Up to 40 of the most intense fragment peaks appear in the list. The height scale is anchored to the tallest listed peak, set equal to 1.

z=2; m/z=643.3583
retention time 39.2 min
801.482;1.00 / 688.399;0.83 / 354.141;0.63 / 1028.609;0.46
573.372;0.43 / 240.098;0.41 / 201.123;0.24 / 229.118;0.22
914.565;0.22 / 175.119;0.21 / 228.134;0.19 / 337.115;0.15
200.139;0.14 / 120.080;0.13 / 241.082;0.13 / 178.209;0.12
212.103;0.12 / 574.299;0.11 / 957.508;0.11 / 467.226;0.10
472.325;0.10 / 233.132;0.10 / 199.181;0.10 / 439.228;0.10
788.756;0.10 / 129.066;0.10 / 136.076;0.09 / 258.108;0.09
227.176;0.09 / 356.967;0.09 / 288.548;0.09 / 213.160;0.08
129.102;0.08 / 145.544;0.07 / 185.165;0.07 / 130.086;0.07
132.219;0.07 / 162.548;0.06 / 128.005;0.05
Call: EQNLIDTLAIR
Confidence: 99%
Modifications: none | Calculated mass: 1284.7038 Da | Cleavages seen: 7 of 10 | Precursor neutral mass: 1284.702 Da
Assigned peaks:
y(1) 175.119
y(4) 472.325
y(5) 573.372
y(6) 688.399
y(7) 801.482
y(8) 914.565
y(9) 1028.609
b(2) 258.108
b(2)-H2O 240.098
b(2)-NH3 241.082
b(3)-H2O 354.141
b(4)-H2O 467.226
LI-CO internal 199.181
NL-CO internal 200.139
ID-CO internal 201.123
LI internal 227.176
NL internal 228.134
ID internal 229.118

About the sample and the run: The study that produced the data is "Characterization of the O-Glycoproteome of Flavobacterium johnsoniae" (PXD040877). Sample species: Flavobacterium johnsoniae UW101. Recorded for this sample: strain: UW101; extract: SDS-PAGE gel bands, trypsin digest. The protease used was trypsin. MS instrument: Orbitrap Fusion Lumos.